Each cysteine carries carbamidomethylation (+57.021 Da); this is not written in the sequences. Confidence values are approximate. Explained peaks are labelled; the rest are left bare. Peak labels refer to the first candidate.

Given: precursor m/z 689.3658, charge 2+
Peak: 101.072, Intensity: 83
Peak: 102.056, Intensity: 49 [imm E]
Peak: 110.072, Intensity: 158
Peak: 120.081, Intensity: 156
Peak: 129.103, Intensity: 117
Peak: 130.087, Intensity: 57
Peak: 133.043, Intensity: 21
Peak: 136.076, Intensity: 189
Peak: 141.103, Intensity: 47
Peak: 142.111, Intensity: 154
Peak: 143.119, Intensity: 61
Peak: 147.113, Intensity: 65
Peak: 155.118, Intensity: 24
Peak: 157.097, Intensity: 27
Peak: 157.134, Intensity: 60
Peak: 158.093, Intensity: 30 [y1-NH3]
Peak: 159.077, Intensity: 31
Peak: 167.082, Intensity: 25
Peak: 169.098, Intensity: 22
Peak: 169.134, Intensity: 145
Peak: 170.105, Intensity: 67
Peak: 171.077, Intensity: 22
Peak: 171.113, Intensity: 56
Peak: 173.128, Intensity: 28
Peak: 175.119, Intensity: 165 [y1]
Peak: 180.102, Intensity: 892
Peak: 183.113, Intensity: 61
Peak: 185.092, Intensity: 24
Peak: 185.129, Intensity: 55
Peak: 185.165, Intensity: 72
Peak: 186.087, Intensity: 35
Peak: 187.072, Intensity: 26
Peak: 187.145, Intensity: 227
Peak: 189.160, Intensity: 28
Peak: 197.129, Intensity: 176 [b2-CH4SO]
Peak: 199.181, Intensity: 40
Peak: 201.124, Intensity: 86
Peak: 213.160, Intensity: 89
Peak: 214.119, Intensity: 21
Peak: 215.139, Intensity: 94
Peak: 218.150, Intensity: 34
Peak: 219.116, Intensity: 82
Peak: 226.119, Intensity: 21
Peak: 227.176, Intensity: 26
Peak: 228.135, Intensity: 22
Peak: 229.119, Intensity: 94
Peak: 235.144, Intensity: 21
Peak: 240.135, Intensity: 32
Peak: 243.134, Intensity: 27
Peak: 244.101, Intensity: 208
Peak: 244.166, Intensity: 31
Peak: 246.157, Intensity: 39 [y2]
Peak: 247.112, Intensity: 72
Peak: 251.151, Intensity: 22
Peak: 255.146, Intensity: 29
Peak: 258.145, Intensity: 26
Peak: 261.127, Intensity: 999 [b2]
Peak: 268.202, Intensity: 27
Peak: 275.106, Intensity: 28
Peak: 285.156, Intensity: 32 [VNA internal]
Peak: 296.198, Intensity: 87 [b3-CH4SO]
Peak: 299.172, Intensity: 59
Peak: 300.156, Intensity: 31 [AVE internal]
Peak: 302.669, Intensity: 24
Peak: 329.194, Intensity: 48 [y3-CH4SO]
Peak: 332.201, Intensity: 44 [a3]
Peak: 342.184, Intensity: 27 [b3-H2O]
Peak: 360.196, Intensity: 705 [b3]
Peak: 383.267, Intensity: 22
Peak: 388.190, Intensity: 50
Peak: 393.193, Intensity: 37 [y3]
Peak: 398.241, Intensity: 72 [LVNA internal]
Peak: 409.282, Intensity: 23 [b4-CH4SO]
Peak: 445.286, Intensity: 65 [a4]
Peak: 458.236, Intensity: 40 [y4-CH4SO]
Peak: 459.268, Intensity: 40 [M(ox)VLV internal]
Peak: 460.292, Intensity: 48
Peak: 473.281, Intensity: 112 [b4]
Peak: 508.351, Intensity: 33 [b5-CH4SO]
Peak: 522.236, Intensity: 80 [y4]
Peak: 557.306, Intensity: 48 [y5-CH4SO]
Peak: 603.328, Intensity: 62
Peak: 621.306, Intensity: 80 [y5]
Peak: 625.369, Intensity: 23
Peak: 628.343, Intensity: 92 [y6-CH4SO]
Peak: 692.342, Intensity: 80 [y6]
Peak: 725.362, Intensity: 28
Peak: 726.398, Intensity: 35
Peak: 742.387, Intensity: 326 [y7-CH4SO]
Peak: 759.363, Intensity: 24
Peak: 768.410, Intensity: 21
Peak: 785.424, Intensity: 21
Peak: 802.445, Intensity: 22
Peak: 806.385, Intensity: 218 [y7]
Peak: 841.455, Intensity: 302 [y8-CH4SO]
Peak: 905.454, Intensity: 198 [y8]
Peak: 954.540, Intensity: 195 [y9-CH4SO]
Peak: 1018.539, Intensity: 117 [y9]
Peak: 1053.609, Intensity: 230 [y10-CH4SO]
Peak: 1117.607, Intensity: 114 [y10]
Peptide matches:
1. LM(ox)VLVNAVEM(ox)AR 0.99
PTMs: oxidation on M2 and oxidation on M10; Calculated mass: 1376.7156 Da; Precursor error: +1.1 ppm; Intensity explained: 52%; Bonds covered: 10 of 11; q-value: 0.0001; Organism: Homo sapiens; Observed mass: 1376.717 Da; Order taken from the database: L1-M2

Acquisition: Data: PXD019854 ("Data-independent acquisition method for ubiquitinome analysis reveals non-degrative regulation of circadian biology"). The sample was sourced from Homo sapiens. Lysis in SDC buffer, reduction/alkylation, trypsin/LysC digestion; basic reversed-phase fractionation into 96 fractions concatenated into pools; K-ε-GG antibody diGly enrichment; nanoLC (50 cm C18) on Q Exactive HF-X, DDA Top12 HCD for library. Proteins were subjected to digestion with trypsin. Tandem mass spectra were obtained by HCD.